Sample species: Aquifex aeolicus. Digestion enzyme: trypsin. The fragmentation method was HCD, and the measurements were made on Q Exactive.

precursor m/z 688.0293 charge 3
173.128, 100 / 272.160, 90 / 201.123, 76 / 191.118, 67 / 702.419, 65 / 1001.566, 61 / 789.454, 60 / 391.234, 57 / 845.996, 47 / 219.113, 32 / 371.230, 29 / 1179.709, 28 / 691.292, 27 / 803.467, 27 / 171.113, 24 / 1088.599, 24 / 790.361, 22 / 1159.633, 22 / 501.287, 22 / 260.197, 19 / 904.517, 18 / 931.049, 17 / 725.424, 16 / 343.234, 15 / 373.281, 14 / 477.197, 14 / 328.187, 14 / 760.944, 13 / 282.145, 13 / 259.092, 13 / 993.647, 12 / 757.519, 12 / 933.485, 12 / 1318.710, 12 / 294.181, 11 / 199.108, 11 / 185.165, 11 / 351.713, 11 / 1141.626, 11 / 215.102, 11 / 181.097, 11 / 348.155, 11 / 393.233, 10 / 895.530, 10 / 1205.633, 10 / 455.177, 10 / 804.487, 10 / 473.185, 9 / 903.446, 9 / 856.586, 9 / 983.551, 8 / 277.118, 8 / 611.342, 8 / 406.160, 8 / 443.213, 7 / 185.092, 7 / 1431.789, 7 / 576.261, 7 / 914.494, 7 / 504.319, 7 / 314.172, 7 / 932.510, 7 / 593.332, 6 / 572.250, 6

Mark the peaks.
  294.181 y2 +FK
  391.234 y3 +P
  504.319 y4 +L
  702.419 y6 +PT
  351.713 y6++
  803.467 y7 +T
  904.517 y8 +T
  1001.566 y9 +P
  501.287 y9++
  1088.599 y10 +S
  1159.633 y11 +A
  219.113 b2 +AF
  348.155 b3 +E
  477.197 b4 +E
  576.261 b5 +V
  691.292 b6 +D
  790.361 b7 +V
  903.446 b8 +I
  393.233 y7-H2O++
  983.551 y9-H2O
  1141.626 y11-H2O
  191.118 a2
  171.113 internal PT-CO
  181.097 internal PT-H2O
  185.092 internal SP
  199.108 internal PT
  215.102 internal VD
  259.092 internal EE
  277.118 internal FE
  314.172 internal VDV
  328.187 internal DVI
  406.160 internal FEE
  443.213 internal EVDV
  473.185 internal EEVD
  611.342 internal PTTPTL

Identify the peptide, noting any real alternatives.
AFEEVDVIASPTTPTLPFK
Assignment confidence: secure
Likely co-fragmented peptide: TVAVIGAGNVGEHVASLILLK (3+), giving b2 201.123, y2 260.197, b3 272.160, b4 371.230, y3 373.281, y7 757.519, y8 856.586, y9 993.647, y11 1179.709, b13 1205.633